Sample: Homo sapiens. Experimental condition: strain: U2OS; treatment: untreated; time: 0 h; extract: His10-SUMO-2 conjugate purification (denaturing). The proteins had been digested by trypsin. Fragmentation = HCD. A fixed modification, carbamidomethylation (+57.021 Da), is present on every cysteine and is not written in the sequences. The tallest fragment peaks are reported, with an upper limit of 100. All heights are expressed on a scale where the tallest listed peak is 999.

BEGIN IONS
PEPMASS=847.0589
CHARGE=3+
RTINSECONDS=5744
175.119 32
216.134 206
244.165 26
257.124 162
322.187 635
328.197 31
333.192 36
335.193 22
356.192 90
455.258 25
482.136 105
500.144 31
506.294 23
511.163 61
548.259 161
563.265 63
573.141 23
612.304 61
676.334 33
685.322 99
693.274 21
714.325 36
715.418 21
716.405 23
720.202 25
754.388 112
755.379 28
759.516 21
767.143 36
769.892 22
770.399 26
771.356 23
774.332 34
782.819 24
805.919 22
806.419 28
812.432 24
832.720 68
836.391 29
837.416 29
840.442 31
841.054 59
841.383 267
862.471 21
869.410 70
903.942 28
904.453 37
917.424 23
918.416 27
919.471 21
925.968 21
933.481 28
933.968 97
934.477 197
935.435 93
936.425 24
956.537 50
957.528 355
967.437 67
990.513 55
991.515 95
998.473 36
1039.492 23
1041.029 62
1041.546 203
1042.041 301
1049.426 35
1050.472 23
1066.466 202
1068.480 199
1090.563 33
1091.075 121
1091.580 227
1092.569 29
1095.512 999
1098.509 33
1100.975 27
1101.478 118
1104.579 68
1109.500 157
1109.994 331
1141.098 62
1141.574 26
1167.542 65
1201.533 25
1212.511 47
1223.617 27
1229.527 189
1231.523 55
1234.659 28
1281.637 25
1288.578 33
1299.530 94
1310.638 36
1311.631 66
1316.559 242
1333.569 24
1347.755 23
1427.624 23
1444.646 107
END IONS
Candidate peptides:
  [Carbamyl]-RLQEDYSMYSKPEDFVADFR (99%)
Mass error: +2.5 ppm
Bond coverage: 11 of 19
Order not shown by the fragments: R1-D5, Y6-S7, F15-D18
Fragment matches: {"y9+": 1095.512, "y2+": 322.187, "b18++ isotope": 1109.994, "prec-NH3+++": 841.383, "b10+": 1316.559, "int. SK": 216.134, "b8+": 1066.466, "b9+": 1229.527, "y9++": 548.259, "b18++": 1109.500, "y6+": 754.388, "b11+": 1444.646, "b5+": 685.322, "b10-NH3+": 1299.530, "b7+": 935.435, "y7+": 869.410, "y10++": 612.304, "prec-H2O+++": 841.054, "b9-NH3+": 1212.511, "y11+": 1310.638, "y8+": 998.473, "b11-NH3++": 714.325, "b8-NH3+": 1049.426, "y1+": 175.119, "y10+": 1223.617, "b18-NH3++": 1100.975, "a9+": 1201.533, "b7-H2O+": 917.424, "b12++": 771.356, "b11-NH3+": 1427.624}